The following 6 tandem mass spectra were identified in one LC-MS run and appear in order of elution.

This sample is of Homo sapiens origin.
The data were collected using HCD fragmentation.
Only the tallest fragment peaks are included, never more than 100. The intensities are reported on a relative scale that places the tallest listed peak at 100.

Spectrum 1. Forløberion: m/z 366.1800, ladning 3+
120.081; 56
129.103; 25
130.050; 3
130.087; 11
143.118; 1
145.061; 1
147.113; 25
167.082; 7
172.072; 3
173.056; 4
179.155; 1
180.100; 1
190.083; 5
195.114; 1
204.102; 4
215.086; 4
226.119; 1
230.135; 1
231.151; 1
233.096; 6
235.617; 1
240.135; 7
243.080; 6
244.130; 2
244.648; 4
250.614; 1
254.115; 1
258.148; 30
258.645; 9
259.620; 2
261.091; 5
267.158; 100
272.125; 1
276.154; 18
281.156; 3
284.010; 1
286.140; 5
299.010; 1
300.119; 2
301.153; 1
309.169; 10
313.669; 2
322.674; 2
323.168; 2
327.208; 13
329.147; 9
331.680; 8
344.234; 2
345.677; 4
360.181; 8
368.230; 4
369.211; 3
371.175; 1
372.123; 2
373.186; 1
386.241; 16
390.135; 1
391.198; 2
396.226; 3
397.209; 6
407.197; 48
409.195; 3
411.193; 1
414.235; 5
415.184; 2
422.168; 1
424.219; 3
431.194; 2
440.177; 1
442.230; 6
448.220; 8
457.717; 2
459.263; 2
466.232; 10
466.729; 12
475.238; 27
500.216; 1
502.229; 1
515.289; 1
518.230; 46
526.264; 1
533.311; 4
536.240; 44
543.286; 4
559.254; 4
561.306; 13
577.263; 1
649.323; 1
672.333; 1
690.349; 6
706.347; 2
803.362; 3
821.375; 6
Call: FKDGLEMEK
ID confidence: 0.90
Could also be: none close
Peak assignments:
120.081,immonium F
407.197,y3
518.230,y4-H2O
536.240,y4
258.148,y2-H2O
475.238,y8++
129.103,y1-H2O
147.113,y1
276.154,y2
561.306,b5
466.729,y8-NH3++
130.087,y1-NH3
466.232,y8-H2O++
360.181,p-H2O+++
448.220,b4
690.349,b6
233.096,int. EM-CO
243.080,int. EM-H2O
261.091,int. EM
414.235,int. KDGL
286.140,int. DGL
173.056,int. DG
204.102,y3++
533.311,a5
345.677,b6++
281.156,b5++
706.347,y6
372.123,int. EME-H2O
391.198,b3
415.184,int. DGLE
431.194,b4-NH3
244.130,int. KD
259.620,y4-H2O++
649.323,y5
145.061,int. DG-CO
411.193,b7++
301.153,int. KDG
373.186,b3-H2O
672.333,b6-H2O
390.135,int. EME

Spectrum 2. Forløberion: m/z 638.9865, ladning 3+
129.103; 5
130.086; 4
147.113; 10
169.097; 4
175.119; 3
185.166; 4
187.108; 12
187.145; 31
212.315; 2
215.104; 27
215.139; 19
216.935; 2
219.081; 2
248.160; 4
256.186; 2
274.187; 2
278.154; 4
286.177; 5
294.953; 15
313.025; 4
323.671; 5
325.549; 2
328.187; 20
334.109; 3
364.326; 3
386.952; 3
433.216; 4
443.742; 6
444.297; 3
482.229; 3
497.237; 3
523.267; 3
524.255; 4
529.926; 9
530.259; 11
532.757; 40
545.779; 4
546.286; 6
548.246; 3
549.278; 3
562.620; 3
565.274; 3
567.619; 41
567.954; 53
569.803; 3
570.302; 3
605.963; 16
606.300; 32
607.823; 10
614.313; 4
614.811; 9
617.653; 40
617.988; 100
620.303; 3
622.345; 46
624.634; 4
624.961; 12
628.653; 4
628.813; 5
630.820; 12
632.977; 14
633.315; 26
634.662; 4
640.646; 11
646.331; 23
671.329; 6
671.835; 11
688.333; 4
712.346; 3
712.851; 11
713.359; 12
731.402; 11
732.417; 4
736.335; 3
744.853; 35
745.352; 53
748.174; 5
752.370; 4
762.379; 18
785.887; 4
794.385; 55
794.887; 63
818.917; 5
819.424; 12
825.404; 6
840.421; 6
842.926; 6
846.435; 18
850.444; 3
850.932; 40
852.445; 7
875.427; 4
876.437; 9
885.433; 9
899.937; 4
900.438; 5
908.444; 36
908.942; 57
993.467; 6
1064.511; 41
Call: VDIVM(+15.99)NHHLQETSFTK
ID confidence: 0.99
Could also be: none close
Peak assignments:
794.887,y13++ iso1
908.942,y15++ iso1
794.385,y13++
745.352,y12++ iso1
567.954,y14+++ iso1
567.619,y14+++
850.932,y14++
617.653,p-CH4SO+++
908.444,y15++
744.853,y12++
606.300,y15+++ iso1
215.104,b2
633.315,p-NH3+++
328.187,b3
605.963,y15+++
632.977,p-H2O+++
187.108,a2
713.359,y12-CH4SO++ iso1
712.851,y12-CH4SO++
530.259,y13+++ iso1
147.113,y1
529.926,y13+++
876.437,y15-CH4SO++
671.329,y11++
840.421,y7
825.404,b7
900.438,y15-NH3++ iso1
129.103,y1-H2O
614.313,y10++
248.160,y2
545.779,y9++
899.937,y15-NH3++
688.333,b6
130.086,y1-NH3
736.335,y12-NH3++
712.346,y6

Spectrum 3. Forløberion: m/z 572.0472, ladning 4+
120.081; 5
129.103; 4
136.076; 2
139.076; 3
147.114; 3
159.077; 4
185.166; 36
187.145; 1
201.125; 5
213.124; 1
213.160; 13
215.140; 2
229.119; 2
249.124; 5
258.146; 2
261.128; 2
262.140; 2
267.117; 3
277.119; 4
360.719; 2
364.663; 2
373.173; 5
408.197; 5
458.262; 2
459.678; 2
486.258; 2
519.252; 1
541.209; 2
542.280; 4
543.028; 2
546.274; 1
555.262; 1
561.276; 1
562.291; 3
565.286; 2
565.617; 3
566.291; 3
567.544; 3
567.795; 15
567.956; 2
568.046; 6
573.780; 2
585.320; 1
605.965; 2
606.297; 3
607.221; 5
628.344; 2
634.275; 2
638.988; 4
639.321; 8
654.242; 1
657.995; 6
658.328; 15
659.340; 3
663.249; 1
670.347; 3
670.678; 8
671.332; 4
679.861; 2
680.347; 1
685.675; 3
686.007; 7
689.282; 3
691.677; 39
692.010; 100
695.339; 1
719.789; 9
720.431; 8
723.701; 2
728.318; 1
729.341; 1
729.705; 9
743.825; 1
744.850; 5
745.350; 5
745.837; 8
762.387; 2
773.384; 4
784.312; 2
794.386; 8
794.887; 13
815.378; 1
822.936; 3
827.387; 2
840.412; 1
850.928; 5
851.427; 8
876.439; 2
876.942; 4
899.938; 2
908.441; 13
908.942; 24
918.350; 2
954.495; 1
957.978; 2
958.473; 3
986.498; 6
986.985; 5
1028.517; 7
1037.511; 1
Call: VITGVDIVM(+15.99)NHHLQETSFTK
ID confidence: 0.99
Could also be: none close
Peak assignments:
691.677,y18+++
185.166,a2
908.942,y15++ iso1
567.795,p-NH3++++
658.328,b12-NH3++
213.160,b2
794.887,y13++ iso1
908.441,y15++
639.321,y16+++ iso1
794.386,y13++
851.427,y14++ iso1
986.498,y17++
657.995,y17+++
568.046,p-NH3++++ iso1
850.928,y14++
745.350,y12++ iso1
120.081,immonium F
744.850,y12++
373.173,int. TGVD
638.988,y16+++
129.103,y1-H2O
876.942,y15-CH4SO++ iso1
671.332,y11++
958.473,y16++ iso1
147.114,y1
566.291,y5-NH3
567.544,p-H2O++++
606.297,y15+++ iso1
876.439,y15-CH4SO++
605.965,y15+++
762.387,y13-CH4SO++
258.146,int. TGV
899.938,y15-NH3++
957.978,y16++
840.412,y7
585.320,b6

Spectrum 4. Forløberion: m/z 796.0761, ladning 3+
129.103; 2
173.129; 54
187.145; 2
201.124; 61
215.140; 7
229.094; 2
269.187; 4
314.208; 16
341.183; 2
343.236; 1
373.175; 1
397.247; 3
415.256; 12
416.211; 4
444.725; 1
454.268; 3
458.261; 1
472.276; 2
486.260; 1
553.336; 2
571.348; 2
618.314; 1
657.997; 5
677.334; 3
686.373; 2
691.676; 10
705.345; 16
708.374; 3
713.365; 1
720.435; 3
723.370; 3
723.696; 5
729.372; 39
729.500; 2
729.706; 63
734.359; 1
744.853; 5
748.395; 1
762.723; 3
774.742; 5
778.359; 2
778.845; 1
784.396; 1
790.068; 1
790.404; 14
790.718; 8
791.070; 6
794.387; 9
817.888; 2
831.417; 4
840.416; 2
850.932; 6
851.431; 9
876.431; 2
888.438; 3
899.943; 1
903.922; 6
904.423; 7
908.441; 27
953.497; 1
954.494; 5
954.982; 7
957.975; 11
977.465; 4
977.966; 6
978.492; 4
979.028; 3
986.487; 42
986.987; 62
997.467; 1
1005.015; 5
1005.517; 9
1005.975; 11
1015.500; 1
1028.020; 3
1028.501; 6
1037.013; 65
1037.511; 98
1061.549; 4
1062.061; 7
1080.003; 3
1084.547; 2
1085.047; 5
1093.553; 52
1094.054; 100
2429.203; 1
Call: TVITGVDIVM(+15.99)NHHLQETSFTK
ID confidence: 0.99
Could also be: none close
Peak assignments:
1094.054,y19++ iso1
1037.511,y18++ iso1
1037.013,y18++
729.706,y19+++ iso1
986.987,y17++ iso1
201.124,b2
173.129,a2
1093.553,y19++
986.487,y17++
729.372,y19+++
908.441,y15++
314.208,b3
790.404,p-NH3+++
415.256,b4
957.975,y16++
691.676,y18+++
1005.517,y18-CH4SO++ iso1
794.387,y13++
851.431,y14++ iso1
215.140,int. IT
850.932,y14++
1028.501,y18-NH3++
977.966,y17-NH3++
1085.047,y19-NH3++
1005.015,y18-CH4SO++
744.853,y12++
954.494,y17-CH4SO++
774.742,p-CH4SO+++
1061.549,y19-CH4SO++
397.247,b4-H2O
454.268,b5-H2O
1084.547,y19-H2O++
571.348,b6
686.373,b7
472.276,b5
553.336,b6-H2O
187.145,int. IT-CO
129.103,y1-H2O
840.416,y7
790.068,p-H2O+++
373.175,int. TGVD
953.497,y8

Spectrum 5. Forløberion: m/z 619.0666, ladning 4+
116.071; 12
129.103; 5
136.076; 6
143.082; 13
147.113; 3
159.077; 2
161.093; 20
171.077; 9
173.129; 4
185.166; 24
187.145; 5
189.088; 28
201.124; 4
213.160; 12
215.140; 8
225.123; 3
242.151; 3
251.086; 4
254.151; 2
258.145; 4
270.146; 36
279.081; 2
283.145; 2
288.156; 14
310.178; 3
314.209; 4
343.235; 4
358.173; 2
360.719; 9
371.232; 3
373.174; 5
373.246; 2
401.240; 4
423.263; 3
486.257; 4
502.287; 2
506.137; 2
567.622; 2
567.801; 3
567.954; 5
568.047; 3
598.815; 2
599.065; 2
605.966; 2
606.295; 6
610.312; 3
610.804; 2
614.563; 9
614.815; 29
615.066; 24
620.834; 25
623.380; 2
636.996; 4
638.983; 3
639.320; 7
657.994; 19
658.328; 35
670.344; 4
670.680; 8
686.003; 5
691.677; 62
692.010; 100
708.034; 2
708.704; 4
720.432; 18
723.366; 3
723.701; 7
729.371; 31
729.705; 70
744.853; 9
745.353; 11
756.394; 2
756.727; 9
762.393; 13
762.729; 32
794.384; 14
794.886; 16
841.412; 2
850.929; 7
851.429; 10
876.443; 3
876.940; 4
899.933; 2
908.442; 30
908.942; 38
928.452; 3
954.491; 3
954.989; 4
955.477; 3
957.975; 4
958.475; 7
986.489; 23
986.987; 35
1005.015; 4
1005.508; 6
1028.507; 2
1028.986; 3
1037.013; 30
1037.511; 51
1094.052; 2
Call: STVITGVDIVM(+15.99)NHHLQETSFTK
ID confidence: 0.90
Could also be: none close
Peak assignments:
692.010,y18+++ iso1
729.705,y19+++ iso1
691.677,y18+++
1037.511,y18++ iso1
908.942,y15++ iso1
270.146,b3-H2O
986.987,y17++ iso1
658.328,y17+++ iso1
762.729,y20+++ iso1
729.371,y19+++
1037.013,y18++
908.442,y15++
614.815,p-NH3++++
189.088,b2
615.066,p-NH3++++ iso1
986.489,y17++
161.093,a2
657.994,y17+++
794.886,y13++ iso1
794.384,y13++
288.156,b3
762.393,y20+++
116.071,y2-NH3++
745.353,y12++ iso1
851.429,y14++ iso1
614.563,p-H2O++++
171.077,b2-H2O
744.853,y12++
639.320,y16+++ iso1
850.929,y14++
958.475,y16++ iso1
1005.508,y18-CH4SO++ iso1
129.103,y1-H2O
567.954,y14+++ iso1
373.174,int. TGVD
954.989,y17-CH4SO++ iso1
258.145,int. TGV
876.940,y15-CH4SO++ iso1
401.240,b4
957.975,y16++
1005.015,y18-CH4SO++
314.209,int. TVI
147.113,y1
954.491,y17-CH4SO++
638.983,y16+++
371.232,int. VITG
876.443,y15-CH4SO++
605.966,y15+++
899.933,y15-NH3++
567.622,y14+++
1028.507,y18-NH3++
373.246,a4
502.287,b5

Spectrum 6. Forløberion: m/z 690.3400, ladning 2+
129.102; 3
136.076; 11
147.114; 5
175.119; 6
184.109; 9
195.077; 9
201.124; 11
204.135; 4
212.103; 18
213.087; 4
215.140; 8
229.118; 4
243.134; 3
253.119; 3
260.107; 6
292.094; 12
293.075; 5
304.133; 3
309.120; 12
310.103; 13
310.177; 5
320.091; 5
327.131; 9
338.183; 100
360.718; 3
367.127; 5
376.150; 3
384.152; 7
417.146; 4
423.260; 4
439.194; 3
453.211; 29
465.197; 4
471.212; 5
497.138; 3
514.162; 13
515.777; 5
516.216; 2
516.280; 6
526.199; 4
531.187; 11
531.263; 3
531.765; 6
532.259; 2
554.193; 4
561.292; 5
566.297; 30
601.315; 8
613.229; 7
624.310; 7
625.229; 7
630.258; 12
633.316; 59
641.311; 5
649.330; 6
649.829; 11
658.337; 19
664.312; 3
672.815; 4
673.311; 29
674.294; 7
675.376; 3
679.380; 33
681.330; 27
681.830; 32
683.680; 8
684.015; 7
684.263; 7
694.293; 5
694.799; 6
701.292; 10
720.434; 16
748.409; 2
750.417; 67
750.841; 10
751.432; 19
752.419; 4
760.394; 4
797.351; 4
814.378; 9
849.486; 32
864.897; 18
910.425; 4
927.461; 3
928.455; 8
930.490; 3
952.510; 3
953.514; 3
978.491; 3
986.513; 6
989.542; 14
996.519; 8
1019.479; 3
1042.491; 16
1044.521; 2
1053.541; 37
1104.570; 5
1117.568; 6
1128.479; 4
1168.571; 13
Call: NPDGM(+15.99)VALLDYR
ID confidence: 0.99
Could also be: none close
Peak assignments:
338.183,y2
750.417,y6
633.316,y11++
1053.541,y9
679.380,y5
681.830,p-NH3++
849.486,y7
566.297,y4
453.211,y3
681.330,p-H2O++
658.337,p-CH4SO++
212.103,b2
1042.491,b10
989.542,y9-CH4SO
1168.571,y10
514.162,b5-NH3
310.103,b3-NH3
309.120,b3-H2O
630.258,b6
136.076,immonium Y
201.124,int. LD-CO
531.187,b5
701.292,b7
195.077,b2-NH3
814.378,b8
327.131,b3
184.109,a2
601.315,y11-CH4SO++
996.519,y8
613.229,b6-NH3
684.263,b7-NH3
384.152,b4
624.310,y11-H2O++
175.119,y1
367.127,b4-NH3
1104.570,y10-CH4SO
320.091,int. DGM(+15.99)
797.351,b8-NH3
229.118,int. LD
417.146,int. PDGM(+15.99)
213.087,int. PD
927.461,b9
978.491,b10-CH4SO
304.133,int. GM(+15.99)V
516.216,int. PDGM(+15.99)V